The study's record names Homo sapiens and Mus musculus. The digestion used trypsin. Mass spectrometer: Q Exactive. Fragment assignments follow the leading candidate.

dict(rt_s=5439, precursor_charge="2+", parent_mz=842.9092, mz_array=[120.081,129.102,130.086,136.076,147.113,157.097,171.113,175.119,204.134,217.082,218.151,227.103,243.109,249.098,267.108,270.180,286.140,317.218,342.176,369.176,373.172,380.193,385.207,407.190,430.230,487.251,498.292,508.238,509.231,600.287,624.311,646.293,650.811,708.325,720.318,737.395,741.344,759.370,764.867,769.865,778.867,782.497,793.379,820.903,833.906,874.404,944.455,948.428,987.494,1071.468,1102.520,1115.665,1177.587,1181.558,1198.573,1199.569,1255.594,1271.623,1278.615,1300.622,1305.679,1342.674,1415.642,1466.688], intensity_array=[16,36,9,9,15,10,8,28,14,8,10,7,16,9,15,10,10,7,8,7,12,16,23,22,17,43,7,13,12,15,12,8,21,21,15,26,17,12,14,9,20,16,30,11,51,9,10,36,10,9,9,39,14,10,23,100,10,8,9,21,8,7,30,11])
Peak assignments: 129.102 [a2], 130.086 [y1-NH3], 147.113 [y1], 157.097 [b2], 171.113 [int(GI)], 204.134 [y2], 217.082 [int(DT)], 227.103 [int(PE)], 270.180 [b3], 286.140 [int(GID)], 385.207 [b4], 430.230 [y4], 487.251 [y5], 600.287 [y11(2+)], 624.311 [y6], 650.811 [y12(2+)], 708.325 [y13(2+)], 720.318 [b7], 737.395 [y7], 741.344 [b14(2+)], 764.867 [y14(2+)], 769.865 [b15(2+)], 793.379 [y15(2+)], 833.906 [precursor-H2O(2+)], 948.428 [b9], 1102.520 [y10], 1181.558 [y11-H2O], 1198.573 [b11], 1199.569 [y11], 1255.594 [b12], 1300.622 [y12], 1415.642 [y13]
Likeliest peptide: VGIDTPDIDIHGPEGK and a sodium ion in place of a proton (+21.982 Da), position not fixed by the fragments
Posterior probability: 90%
Protein: Neuroblast differentiation-associated protein AHNAK (AHNAK, Q09666); Residues: 4560-4575